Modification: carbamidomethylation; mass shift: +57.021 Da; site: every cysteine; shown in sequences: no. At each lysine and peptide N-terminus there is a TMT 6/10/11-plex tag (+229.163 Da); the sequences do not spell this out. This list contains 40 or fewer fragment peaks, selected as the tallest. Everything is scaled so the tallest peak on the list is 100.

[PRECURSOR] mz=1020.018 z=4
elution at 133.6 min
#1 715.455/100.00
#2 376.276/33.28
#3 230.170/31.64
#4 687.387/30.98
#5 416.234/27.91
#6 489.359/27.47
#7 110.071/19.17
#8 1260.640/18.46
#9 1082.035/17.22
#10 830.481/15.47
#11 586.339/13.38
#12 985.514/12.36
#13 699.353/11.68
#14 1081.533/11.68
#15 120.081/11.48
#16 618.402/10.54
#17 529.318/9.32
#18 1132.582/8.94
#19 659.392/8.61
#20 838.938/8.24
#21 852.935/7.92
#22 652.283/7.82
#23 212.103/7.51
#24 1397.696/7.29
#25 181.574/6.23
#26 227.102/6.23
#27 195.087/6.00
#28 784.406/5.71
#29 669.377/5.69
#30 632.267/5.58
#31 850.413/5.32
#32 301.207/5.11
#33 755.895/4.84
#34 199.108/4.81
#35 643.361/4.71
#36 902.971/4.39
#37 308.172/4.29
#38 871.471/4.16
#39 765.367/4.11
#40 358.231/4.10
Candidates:
* ADIGTPSNFQHIGHVGWDPNTGFDLNNLDPELK [very strong]
Modified residues: only the fixed ones | Calculated mass: 4076.0434 Da | Explained intensity: 92% | Backbone bonds with an ion: 19 of 32 | Species: Mus musculus | Precursor neutral mass: 4076.043 Da
Annotation: 110.07 -> imm(H), 120.08 -> imm(F), 195.09 -> int(GH), 199.11 -> int(TP), 212.10 -> int(PN), 227.10 -> int(PE), 230.17 -> intact tag, 301.21 -> b1, 308.17 -> int(HIG), 358.23 -> y4^2+, 376.28 -> y1, 416.23 -> b2, 489.36 -> y2, 529.32 -> b3, 586.34 -> b4, 618.40 -> y3, 632.27 -> int(PNTGFD), 659.39 -> a5, 669.38 -> b5-H2O, 687.39 -> b5, 699.35 -> b11^2+, 715.46 -> y4, 755.90 -> b12^2+, 784.41 -> b13^2+, 830.48 -> y5, 852.94 -> b14^2+, 871.47 -> b7, 985.51 -> b8, 1081.53 -> b18^2+, 1082.04 -> b18^2+ isotope, 1132.58 -> b9, 1260.64 -> b10, 1397.70 -> b11

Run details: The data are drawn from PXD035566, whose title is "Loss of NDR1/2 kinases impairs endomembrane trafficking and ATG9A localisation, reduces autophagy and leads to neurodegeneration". The biological material was derived from Mus musculus. Proteins were proteolysed with trypsin. The spectra come from Orbitrap Eclipse, and fragmentation was by HCD.